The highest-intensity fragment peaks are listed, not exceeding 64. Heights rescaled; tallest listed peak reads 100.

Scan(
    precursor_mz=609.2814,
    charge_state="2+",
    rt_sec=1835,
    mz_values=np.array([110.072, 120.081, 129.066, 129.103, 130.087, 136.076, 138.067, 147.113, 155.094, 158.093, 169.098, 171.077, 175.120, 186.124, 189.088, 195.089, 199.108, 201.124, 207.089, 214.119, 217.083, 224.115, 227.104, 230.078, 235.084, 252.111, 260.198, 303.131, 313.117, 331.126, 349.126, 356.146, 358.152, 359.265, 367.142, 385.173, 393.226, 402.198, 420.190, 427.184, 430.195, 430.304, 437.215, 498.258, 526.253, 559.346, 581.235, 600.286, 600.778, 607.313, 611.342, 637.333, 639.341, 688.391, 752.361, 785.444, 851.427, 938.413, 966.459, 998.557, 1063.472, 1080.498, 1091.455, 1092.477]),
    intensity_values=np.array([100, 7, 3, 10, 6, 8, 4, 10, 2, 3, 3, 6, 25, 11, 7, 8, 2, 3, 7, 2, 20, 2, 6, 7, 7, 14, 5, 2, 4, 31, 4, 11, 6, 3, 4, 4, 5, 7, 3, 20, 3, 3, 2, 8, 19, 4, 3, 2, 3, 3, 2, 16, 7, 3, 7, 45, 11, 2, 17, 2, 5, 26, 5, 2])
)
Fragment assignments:
175.120 y1 +R
437.215 y3 +FD
637.333 y5 +SI
752.361 y6 +D
851.427 y7 +V
966.459 y8 +D
1080.498 y9 +N
252.111 b2 +HN
367.142 b3 +D
581.235 b5 +VD
158.093 y1-NH3
420.190 y3-NH3
1063.472 y9-NH3
235.084 b2-NH3
349.126 b3-H2O
224.115 a2
600.286 precursor-H2O++
201.124 SI internal
230.078 ND internal
110.072 imm. H
120.081 imm. F
Sequence: HNDVDSIFDR (prob. 99%)
Molecular formula: C51H76N16O19
Precursor error: +0.8 ppm
Intensity explained: 45%
Bonds covered: 7 of 9
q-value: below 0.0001
Measured neutral mass: 1216.548 Da
Likely interfering peptide: TDNVPEEAVIK [z=2] - y1 147.113, b2 217.083, y2 260.198, b3 331.126, y3 359.265, b4 430.195, y4 430.304, y5 559.346, y6 688.391, y7 785.444, y9 998.557

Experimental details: Protein cleavage by trypsin. The technique used to fragment the peptides was HCD.